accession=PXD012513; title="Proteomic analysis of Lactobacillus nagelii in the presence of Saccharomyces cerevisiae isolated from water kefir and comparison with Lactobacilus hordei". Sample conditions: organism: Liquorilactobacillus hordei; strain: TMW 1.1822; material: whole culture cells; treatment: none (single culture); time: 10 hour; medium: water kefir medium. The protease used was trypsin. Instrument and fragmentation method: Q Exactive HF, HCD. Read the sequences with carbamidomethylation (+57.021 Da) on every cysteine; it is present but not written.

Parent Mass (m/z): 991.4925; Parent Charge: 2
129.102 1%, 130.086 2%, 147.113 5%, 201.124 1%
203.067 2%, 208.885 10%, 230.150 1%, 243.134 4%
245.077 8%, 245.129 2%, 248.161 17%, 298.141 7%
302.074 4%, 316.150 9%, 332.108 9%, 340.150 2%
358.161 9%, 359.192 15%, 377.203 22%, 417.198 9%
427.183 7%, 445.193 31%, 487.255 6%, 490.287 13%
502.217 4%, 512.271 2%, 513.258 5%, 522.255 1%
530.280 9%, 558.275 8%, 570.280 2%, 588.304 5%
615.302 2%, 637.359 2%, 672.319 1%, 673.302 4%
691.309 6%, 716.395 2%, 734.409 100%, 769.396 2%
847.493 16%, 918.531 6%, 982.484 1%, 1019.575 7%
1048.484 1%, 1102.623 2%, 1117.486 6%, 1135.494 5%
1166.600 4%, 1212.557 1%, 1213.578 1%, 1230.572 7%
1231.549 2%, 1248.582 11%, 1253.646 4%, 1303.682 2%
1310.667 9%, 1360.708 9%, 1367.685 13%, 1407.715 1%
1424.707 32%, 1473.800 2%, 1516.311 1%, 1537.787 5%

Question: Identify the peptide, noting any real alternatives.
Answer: LSDELGGGSM[+15.9949]TALPFIETK - 99%

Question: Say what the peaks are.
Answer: [(129.102, "y1-H2O"), (130.086, "y1-NH3"), (147.113, "y1"), (201.124, "b2"), (203.067, "SD internal"), (230.150, "y2-H2O"), (243.134, "EL internal"), (245.077, "DE internal"), (245.129, "PF internal"), (248.161, "y2"), (298.141, "b3-H2O"), (316.150, "b3"), (332.108, "SDE internal"), (340.150, "DEL-H2O internal"), (358.161, "DEL internal"), (359.192, "y3-H2O"), (377.203, "y3"), (417.198, "a4"), (427.183, "b4-H2O"), (445.193, "b4"), (487.255, "PFIE internal"), (490.287, "y4"), (530.280, "a5"), (558.275, "b5"), (588.304, "PFIET internal"), (615.302, "b6"), (637.359, "y5"), (672.319, "b7"), (716.395, "y6-H2O"), (734.409, "y6"), (769.396, "y15++"), (847.493, "y7"), (918.531, "y8"), (982.484, "precursor-H2O++"), (1019.575, "y9"), (1117.486, "b12-H2O"), (1135.494, "b12"), (1230.572, "b13-H2O"), (1248.582, "b13"), (1253.646, "y11"), (1303.682, "y13-CH4SO"), (1310.667, "y12"), (1360.708, "y14-CH4SO"), (1367.685, "y13"), (1424.707, "y14"), (1473.800, "y15-CH4SO"), (1537.787, "y15")]